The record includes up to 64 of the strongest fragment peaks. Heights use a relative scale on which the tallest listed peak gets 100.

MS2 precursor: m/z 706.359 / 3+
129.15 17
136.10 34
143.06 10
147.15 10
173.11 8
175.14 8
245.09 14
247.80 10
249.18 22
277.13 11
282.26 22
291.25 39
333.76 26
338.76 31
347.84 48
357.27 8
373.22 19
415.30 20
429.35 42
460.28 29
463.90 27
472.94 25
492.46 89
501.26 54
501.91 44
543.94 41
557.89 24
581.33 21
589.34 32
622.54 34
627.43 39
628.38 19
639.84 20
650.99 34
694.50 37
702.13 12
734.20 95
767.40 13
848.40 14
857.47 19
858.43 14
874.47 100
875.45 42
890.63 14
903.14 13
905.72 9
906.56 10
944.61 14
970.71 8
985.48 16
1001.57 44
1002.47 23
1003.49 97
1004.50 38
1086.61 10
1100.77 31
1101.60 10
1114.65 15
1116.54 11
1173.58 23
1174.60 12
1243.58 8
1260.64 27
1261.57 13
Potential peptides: {"RISHSLYSGIEGLDESPTR": 0.99}
Modifications: none | Molecular formula: C90H145N27O32 | Calculated mass: 2116.0549 Da | Intensity explained: 64% | Bonds covered: 14 of 18 | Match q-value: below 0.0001 | Protein: Partitioning defective 3 homolog (Pard3, Q99NH2) | Measured neutral mass: 2116.055 Da | Order not fixed by the main ion series: R1-S3, L13-D14, P17-T18
Annotation: y1 = 175.14; y3 = 373.22; y4 = 460.28; y5 = 589.34; y8 = 874.47; y9 = 1003.49; y10 = 1116.54; y11 = 1173.58; y12 = 1260.64; b3 = 357.27; b4++ = 247.80; b5 = 581.33; b5++ = 291.25; b6 = 694.50; b6++ = 347.84; b7 = 857.47; b7++ = 429.35; b8 = 944.61; b8++ = 472.94; b9 = 1001.57; b9++ = 501.26; b10 = 1114.65; b10++ = 557.89; b11++ = 622.54; b12++ = 650.99; y9-H2O = 985.48; b9-H2O++ = 492.46; a1 = 129.15; b11 or y12-NH3 = 1243.58; imm(Y) = 136.10; y8 13C = 875.45; b9 13C = 1002.47; y9 13C = 1004.50; y11 13C = 1174.60; y12 13C = 1261.57

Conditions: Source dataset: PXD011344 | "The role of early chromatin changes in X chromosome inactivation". The sample analysed here came from Mus musculus. Recorded for this sample: strain: TX1072 female embryonic stem cell line or derived clone; material: embryonic stem cell nuclear extract; extract: anti-FLAG immunoprecipitation, on-bead digest. Proteins were proteolysed with trypsin. Acquired on Orbitrap Fusion with HCD. MS2 resolution: low (0.5 m/z tolerance).